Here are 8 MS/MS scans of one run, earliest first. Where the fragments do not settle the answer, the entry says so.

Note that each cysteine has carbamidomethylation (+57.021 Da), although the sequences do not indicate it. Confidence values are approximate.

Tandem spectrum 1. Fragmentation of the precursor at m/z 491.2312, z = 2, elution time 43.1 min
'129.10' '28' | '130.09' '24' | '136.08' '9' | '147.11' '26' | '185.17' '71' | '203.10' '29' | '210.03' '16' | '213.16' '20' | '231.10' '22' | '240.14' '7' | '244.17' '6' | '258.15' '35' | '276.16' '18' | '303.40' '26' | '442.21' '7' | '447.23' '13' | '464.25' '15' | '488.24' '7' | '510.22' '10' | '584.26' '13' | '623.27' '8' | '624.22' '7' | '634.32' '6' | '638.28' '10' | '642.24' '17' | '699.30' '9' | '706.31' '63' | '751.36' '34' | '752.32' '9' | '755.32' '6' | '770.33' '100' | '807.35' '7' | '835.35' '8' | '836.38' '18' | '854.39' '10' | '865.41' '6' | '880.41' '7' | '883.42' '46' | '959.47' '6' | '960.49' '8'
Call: TEIQPDEK + a sodium ion in place of a proton (+21.982 Da) (site open) (0.90)
Identified fragments: 706.31 = b6 | 258.15 = y2-18 | 751.36 = y6 | 203.10 = a2 | 129.10 = y1-18 | 147.11 = y1 | 130.09 = y1-17 | 231.10 = b2 | 276.16 = y2 | 510.22 = y4 | 638.28 = y5 | 835.35 = b7 | 807.35 = a7 | 880.41 = y7

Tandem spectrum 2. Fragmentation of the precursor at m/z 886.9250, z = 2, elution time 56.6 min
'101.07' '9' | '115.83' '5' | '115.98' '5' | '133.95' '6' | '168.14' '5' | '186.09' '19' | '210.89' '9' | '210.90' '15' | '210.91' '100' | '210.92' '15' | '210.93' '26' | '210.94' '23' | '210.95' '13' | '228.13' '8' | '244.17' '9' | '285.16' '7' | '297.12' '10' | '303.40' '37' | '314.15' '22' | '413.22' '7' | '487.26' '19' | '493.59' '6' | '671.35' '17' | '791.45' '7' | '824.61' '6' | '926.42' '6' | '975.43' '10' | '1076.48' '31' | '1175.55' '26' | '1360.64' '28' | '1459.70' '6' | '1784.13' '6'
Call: GQQVGQVTSGCPSPSAGR (0.90)
Identified fragments: 1076.48 = y11 | 1360.64 = y14 | 1175.55 = y12 | 314.15 = b3 | 487.26 = y5 | 186.09 = b2 | 671.35 = y7 | 975.43 = y10 | 297.12 = b3-17 | 101.07 = Imm-Q | 285.16 = int QVG | 413.22 = b4 | 1459.70 = y15

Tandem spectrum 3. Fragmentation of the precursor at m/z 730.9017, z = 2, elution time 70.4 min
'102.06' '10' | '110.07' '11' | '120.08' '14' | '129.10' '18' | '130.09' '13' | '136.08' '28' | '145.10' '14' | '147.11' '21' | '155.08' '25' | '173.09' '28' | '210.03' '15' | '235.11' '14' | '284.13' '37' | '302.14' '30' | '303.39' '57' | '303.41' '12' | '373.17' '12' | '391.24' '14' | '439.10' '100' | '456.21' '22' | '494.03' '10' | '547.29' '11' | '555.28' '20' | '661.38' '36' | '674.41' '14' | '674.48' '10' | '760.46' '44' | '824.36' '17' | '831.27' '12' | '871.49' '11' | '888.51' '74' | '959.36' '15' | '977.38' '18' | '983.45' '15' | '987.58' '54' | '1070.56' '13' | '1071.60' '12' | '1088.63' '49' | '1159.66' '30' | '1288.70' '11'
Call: ATEATVQVNRPFK (0.99)
Identified fragments: 888.51 = y7 | 987.58 = y8 | 1088.63 = y9 | 760.46 = y6 | 284.13 = b3-18 | 661.38 = y5 | 1159.66 = y10 | 302.14 = b3 | 173.09 = b2 | 155.08 = b2-18 | 456.21 = b5-18 | 147.11 = y1 | 555.28 = b6-18 | 129.10 = y1-18 | 145.10 = a2 | 120.08 = Imm-F | 391.24 = y3 | 1070.56 = b10 | 130.09 = y1-17 | 1071.60 = y9-17 | 373.17 = b4 | 1288.70 = y11 | 871.49 = y7-17 | 102.06 = Imm-E

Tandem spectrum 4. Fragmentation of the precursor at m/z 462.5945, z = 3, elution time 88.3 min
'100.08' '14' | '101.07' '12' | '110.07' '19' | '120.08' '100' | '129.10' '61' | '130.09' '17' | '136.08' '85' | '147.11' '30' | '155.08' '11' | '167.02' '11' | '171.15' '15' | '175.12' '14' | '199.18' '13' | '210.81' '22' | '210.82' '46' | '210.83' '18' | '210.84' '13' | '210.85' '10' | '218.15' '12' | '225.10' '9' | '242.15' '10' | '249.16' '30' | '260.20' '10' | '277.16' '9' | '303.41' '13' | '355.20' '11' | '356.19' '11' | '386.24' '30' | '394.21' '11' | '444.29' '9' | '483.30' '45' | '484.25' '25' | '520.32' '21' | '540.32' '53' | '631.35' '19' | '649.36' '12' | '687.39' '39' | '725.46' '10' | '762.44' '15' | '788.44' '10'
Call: LNQQLTFGPPAAK picked at isotope +1 (0.99)
Identified fragments: 120.08 = Imm-F | 129.10 = y1-18 | 540.32 = y6 | 483.30 = y5 | 687.39 = y7 | 386.24 = y4 | 147.11 = y1 | 484.25 = b4 | 130.09 = y1-17 | 101.07 = Imm-Q | 218.15 = y2 | 356.19 = b3 | 155.08 = int GP | 242.15 = y5^2 | 788.44 = y8

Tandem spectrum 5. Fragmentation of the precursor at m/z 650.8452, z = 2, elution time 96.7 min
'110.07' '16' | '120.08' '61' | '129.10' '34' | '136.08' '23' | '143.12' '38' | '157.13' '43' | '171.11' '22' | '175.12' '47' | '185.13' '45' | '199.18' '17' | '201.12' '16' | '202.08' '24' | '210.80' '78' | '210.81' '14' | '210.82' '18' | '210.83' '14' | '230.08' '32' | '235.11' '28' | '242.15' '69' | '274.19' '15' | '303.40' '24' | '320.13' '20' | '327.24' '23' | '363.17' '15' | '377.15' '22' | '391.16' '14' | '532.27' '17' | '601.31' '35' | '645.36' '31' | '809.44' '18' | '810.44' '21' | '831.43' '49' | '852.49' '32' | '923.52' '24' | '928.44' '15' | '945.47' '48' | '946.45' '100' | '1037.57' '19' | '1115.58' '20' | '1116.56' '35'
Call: LAGLN(deam)GELEEVR (0.90)
Identified fragments: 946.45 = y8 | 242.15 = b3 | 831.43 = y7 | 175.12 = y1 | 185.13 = b2 | 157.13 = a2 | 1116.56 = y10 | 645.36 = y5 | 532.27 = y4 | 274.19 = y2 | 928.44 = y8-18

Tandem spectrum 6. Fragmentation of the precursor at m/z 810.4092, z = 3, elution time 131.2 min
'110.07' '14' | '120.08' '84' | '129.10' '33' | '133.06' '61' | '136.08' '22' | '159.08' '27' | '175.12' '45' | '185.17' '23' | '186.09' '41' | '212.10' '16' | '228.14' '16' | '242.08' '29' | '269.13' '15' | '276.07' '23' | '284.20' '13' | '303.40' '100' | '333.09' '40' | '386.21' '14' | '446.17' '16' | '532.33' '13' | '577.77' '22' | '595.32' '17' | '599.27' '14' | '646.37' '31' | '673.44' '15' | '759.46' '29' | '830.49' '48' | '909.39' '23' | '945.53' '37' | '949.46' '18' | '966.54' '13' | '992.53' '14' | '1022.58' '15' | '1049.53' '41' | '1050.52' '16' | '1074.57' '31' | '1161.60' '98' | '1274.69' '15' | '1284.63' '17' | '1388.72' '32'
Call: DCGLTDKHINISEDALNMLIR picked at isotope +1 (0.99)
Identified fragments: 1161.60 = y10 | 830.49 = y7 | 175.12 = y1 | 333.09 = b3 | 945.53 = y8 | 1388.72 = y12 | 646.37 = y5 | 1074.57 = y9 | 759.46 = y6 | 909.39 = b8-18 | 276.07 = b2 | 577.77 = b10^2 | 228.14 = int IN | 446.17 = b4 | 1274.69 = y11 | 110.07 = Imm-H | 532.33 = y4

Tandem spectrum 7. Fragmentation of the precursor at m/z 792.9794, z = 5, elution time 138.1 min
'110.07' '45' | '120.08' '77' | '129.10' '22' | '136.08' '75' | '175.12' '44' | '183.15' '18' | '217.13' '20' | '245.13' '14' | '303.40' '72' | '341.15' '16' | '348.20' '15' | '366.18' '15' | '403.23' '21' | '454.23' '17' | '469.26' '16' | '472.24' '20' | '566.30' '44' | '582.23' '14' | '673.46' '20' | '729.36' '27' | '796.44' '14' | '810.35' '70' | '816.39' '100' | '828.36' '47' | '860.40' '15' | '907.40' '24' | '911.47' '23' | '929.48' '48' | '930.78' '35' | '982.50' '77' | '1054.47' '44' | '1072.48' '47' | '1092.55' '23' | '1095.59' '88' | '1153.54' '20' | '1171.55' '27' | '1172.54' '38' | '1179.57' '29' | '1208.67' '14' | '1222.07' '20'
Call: EGFEHLDPFVPIHVEN(deam)YTDKEFHSYISYYLDR (0.70); alternatively EGFEHLDPFVPIHVENYTDKEFHSYISYYLDR picked at isotope +1 (0.10)
Identified fragments for the first candidate: 816.39 = y6 | 120.08 = Imm-F | 136.08 = Imm-Y | 810.35 = b7-18 | 929.48 = y7 | 1072.48 = b9 | 828.36 = b7 | 110.07 = Imm-H | 1054.47 = b9-18 | 566.30 = y4 | 175.12 = y1 | 1172.54 = y18^2 | 930.78 = y22^3 | 1179.57 = y9 | 1171.55 = b10 | 729.36 = y5 | 907.40 = b8-18 | 911.47 = y7-18 | 1092.55 = y8 | 403.23 = y3 | 1222.07 = y19^2 | 1153.54 = b10-18 | 217.13 = int PF-28 | 348.20 = int PIH | 366.18 = int HLD | 245.13 = int PF | 582.23 = b5-18

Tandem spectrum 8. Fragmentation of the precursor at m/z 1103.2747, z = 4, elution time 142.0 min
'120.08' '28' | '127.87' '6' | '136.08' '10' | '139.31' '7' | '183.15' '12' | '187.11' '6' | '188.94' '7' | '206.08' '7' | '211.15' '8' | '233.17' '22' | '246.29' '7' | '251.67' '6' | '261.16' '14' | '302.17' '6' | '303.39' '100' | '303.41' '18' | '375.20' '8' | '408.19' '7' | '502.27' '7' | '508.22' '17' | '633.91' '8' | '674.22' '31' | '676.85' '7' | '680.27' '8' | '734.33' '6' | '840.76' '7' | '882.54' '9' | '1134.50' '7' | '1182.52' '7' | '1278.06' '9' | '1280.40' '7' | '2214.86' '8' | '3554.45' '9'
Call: FLNSPISGFPFYMLIETSGSNGDHDEEKINQFIGDGM(ox)ER picked at isotope +2 (0.45); alternatively FLNSPISGFPFYMLIETSGSN(deam)GDHDEEKINQFIGDGM(ox)ER picked at isotope +1 (0.15)
Identified fragments for the first candidate: 120.08 = Imm-F | 233.17 = a2 | 508.22 = y4 | 261.16 = b2 | 136.08 = Imm-Y | 680.27 = y6 | 375.20 = b3 | 502.27 = int PISGF | 1182.52 = y10 | 408.19 = int PFY

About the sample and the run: The sample was taken from Drosophila melanogaster. Digestion of the proteins employed trypsin. MS2 fragmentation method: HCD.